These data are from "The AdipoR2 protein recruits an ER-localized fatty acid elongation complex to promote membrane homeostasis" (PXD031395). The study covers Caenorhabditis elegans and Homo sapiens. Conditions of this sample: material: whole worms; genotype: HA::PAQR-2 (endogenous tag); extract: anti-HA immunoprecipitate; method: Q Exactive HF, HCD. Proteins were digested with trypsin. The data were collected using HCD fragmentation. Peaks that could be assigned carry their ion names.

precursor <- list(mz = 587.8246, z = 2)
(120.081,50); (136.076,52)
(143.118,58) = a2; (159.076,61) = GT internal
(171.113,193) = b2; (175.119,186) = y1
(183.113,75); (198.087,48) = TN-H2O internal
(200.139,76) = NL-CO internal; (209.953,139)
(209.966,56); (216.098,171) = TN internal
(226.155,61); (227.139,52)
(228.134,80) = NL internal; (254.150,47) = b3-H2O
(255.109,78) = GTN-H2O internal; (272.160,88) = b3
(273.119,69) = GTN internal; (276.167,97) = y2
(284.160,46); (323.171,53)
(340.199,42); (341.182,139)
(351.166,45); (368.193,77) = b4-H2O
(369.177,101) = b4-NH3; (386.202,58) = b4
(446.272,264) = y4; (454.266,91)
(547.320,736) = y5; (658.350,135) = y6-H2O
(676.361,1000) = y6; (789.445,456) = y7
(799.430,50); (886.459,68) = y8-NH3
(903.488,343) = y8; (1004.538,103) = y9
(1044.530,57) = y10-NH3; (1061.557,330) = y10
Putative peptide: LGTNLETGLTR, 99%
PTMs: none; Molecular formula: C49H87N15O18; Precursor mass error: -0.6 ppm; Backbone bonds with an ion: 9 of 10; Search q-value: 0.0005; From protein: Sodium/potassium-transporting ATPase subunit alpha (eat-6, Q27461); Organism: Caenorhabditis elegans; Precursor neutral mass: 1173.635 Da; Residues the ladder does not order: G8-L9